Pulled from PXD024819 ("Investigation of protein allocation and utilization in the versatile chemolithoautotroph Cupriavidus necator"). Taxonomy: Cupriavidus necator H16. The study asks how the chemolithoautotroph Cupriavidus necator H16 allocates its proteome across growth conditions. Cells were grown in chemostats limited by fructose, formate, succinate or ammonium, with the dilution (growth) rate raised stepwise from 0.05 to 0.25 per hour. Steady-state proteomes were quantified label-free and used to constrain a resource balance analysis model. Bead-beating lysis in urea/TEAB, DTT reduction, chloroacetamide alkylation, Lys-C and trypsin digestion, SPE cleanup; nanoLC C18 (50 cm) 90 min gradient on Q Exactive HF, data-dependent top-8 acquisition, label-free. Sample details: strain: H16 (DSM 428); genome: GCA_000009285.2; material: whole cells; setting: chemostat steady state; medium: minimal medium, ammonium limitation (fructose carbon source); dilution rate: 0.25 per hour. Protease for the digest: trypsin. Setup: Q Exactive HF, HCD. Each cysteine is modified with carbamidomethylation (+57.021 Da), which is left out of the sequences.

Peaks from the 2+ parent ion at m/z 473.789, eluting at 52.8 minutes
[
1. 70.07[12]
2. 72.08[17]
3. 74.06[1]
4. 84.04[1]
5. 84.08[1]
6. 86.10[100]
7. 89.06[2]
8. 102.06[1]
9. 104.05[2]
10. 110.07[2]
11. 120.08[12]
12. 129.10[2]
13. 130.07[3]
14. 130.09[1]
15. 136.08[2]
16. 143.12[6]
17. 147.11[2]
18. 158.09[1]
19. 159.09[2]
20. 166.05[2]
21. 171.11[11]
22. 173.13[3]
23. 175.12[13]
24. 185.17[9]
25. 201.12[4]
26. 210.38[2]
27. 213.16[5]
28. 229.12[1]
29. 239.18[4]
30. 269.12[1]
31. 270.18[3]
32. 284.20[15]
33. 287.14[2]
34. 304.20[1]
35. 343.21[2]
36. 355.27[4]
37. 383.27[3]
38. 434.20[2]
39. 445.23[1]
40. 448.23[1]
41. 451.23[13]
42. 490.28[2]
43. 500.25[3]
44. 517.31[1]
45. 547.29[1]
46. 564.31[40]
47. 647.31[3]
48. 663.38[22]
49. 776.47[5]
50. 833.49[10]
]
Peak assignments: [(175.12, "y1"), (451.23, "y3"), (564.31, "y4"), (663.38, "y5"), (776.47, "y6"), (833.49, "y7"), (171.11, "b2"), (284.20, "b3"), (383.27, "b4"), (158.09, "y1-NH3"), (287.14, "y2-NH3"), (434.20, "y3-NH3"), (547.29, "y4-NH3"), (143.12, "a2"), (355.27, "a4"), (185.17, "internal-LV-CO"), (213.16, "internal-LV"), (270.18, "internal-GLV"), (72.08, "imm V"), (84.04, "imm E-H2O"), (86.10, "imm L/I"), (102.06, "imm E"), (120.08, "imm F")]
Call: LGLVLFER
P(correct): 99%
Modified residues: none
Chemical formula: C45H75N11O11
Calculated monoisotopic mass: 945.5648 Da
Intensity explained: 83%
Backbone bonds with an ion: 6 of 7
Taxon: Cupriavidus necator
Neutral mass: 945.563 Da